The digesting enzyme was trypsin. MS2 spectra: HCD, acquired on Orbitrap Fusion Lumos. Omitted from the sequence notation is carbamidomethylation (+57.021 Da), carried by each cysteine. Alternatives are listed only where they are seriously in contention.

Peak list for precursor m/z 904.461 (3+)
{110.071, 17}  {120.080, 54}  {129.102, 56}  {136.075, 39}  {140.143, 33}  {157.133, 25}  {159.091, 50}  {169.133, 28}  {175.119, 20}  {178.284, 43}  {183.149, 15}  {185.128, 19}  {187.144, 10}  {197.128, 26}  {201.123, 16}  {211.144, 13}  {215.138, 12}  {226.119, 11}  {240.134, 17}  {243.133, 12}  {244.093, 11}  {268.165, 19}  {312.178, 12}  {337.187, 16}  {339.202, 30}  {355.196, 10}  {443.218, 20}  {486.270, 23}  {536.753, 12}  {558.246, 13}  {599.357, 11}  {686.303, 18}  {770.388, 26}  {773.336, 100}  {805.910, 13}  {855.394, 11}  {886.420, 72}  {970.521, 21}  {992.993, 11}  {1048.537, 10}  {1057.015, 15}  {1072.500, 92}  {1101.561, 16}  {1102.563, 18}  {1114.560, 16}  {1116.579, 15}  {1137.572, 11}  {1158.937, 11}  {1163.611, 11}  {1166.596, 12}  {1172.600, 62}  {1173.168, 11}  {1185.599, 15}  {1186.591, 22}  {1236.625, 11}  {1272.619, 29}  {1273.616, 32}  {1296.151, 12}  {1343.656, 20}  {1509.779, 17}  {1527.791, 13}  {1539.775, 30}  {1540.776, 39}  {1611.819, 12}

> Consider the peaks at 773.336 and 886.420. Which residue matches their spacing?
Observed difference: 113.084. Matching residue: leucine or isoleucine (L/I). Residue mass: 113.084.

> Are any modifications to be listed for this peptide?
Yes. Mods: cyclisation to pyroglutamate on the N-terminus.

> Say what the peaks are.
[(175.119, "y1 +R"), (312.178, "y2 +H"), (443.218, "y3 +M"), (558.246, "y4 +D"), (686.303, "y5 +Q"), (773.336, "y6 +S"), (886.420, "y7 +L"), (1072.500, "y8 +W"), (536.753, "y8++"), (1272.619, "y10 +SI"), (1343.656, "y11 +A"), (1539.775, "y13 +PV"), (770.388, "y13++"), (805.910, "y14++ +A"), (1057.015, "y18++"), (1236.625, "y21++ +VFL"), (240.134, "b2 +[Gln->pyro-Glu]-QK"), (339.202, "b3 +V"), (486.270, "b4 +F"), (599.357, "b5 +L"), (970.521, "b8 +EEL"), (1101.561, "b9 +M"), (1172.600, "b10 +A"), (1509.779, "b14-NH3"), (169.133, "internal PV-CO"), (197.128, "internal PV"), (201.123, "internal SI"), (215.138, "internal LE-CO"), (243.133, "internal LE"), (244.093, "internal QD"), (268.165, "internal APV"), (355.196, "internal PVAS"), (110.071, "immonium H"), (120.080, "immonium F"), (159.091, "immonium W"), (1102.563, "b9 isotope"), (1273.616, "y10 isotope"), (1540.776, "y13 isotope")]

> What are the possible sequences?
* [Gln->pyro-Glu]-QKVFLEELMAPVASIWLSQDMHR 0.99